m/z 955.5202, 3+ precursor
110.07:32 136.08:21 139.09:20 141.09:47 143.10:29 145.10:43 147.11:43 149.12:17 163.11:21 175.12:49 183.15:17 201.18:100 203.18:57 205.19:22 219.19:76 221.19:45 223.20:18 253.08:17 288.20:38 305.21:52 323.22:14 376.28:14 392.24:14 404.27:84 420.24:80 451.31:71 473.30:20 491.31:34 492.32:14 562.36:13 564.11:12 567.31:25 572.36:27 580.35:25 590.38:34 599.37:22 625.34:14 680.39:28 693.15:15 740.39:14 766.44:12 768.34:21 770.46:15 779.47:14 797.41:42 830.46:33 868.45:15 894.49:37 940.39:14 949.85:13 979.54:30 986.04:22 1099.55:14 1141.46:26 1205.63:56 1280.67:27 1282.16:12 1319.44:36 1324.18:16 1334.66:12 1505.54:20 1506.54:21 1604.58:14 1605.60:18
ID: [iTRAQ8plex]-DFLVDFGK[iTRAQ8plex]EPEGPSLAHEIR (confidence 99%)
Modifications: an iTRAQ 8-plex tag on the N-terminus and an iTRAQ 8-plex tag on K8; Elemental formula: C116[13C]14H202N32[15N]2O38; Precursor mass error: +2.0 ppm; Intensity explained: 29%; Cleavages seen: 11 of 19; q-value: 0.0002
Peaks accounted for: 110.07: immonium H, 175.12: y1, 288.20: y2, 392.24: a1, 420.24: b1, 567.31: b2, 625.34: y5, 680.39: b3, 766.44: FGK[iTRAQ8plex]E internal, 779.47: b4, 830.46: b9^2+, 894.49: b5, 949.85: prec-NH3^3+, 979.54: y9, 986.04: y15^2+, 1205.63: y11, 1280.67: b18-NH3^2+, 1334.66: y12

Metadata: The sample material stems from Penaeus vannamei. Sample details: material: hepatopancreas; treatment: white spot syndrome virus infection; time: 12 h post infection. The protein sample was treated with trypsin for digestion. Data were collected on Q Exactive HF.